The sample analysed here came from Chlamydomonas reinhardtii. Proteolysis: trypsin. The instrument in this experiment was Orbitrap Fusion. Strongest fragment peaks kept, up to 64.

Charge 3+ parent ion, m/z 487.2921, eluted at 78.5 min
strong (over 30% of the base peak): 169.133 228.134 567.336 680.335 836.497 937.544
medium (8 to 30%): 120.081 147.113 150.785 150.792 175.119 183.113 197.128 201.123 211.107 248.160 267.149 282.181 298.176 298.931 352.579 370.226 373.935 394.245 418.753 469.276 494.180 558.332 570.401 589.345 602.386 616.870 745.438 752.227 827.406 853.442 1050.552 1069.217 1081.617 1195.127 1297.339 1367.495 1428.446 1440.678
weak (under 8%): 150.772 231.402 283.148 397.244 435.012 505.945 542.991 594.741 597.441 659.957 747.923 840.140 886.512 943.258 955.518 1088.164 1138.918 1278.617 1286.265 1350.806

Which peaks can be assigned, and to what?
147.113 y1 +K, 248.160 y2 +T, 602.386 y5 +LQI, 370.226 y6^2+ +H, 836.497 y7 +P, 418.753 y7^2+, 937.544 y8 +T, 469.276 y8^2+, 567.336 y10^2+ +PV, 616.870 y11^2+ +V, 228.134 b2 +LN, 558.332 y10-18^2+, 211.107 b2-17, 1081.617 b10-18, 169.133 int VP-28, 183.113 int VT-18, 197.128 int VP, 201.123 int VT, 298.176 int PVT, 397.244 int VPVT, 589.345 int PHLQI

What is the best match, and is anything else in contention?
LNVPVTPHLQITK
Confidence in the match: confident

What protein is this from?
Dynein gamma chain, flagellar outer arm (ODA2, Q39575), residues 3398 to 3410; number of other genes with the same peptide: 1.

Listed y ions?
y1, y2, y5, y6, y7, y8, y10 and y11.

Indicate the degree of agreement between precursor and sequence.
The deviation from the calculated m/z of 487.2926 is -0.9 ppm.